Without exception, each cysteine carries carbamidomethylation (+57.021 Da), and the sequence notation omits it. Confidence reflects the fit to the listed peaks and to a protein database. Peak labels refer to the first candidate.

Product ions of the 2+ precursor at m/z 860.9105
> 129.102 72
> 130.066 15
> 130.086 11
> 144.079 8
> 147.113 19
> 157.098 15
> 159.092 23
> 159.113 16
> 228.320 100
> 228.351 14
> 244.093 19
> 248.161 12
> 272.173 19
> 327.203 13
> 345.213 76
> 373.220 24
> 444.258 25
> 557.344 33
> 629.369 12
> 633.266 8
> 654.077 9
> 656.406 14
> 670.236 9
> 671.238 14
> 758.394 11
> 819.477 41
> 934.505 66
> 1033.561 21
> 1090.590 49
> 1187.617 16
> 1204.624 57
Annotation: 129.102 (int GV-CO), 157.098 (int GV), 272.173 (y2), 373.220 (y3), 444.258 (y4), 557.344 (y5), 656.406 (y6), 670.236 (b7-H2O), 671.238 (b7-NH3), 819.477 (y7), 934.505 (y8), 1033.561 (y9), 1090.590 (y10), 1187.617 (y11-NH3), 1204.624 (y11)
Top hit: EDGSQNGVDYVLATPR
Assignment confidence: almost certain
Elemental formula: C72H113N21O28
Error: +0.0 ppm
Matched intensity: 56%
Bonds covered: 10 of 15
Protein match: Outer-membrane lipoprotein carrier protein (lolA, A0AAX2J104)
Position in protein: 127-142
Neutral mass: 1719.806 Da

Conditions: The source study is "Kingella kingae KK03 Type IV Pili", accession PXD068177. The specimen is from Kingella kingae PYKK081. Digested with trypsin. The spectra were recorded on Orbitrap Exploris 480.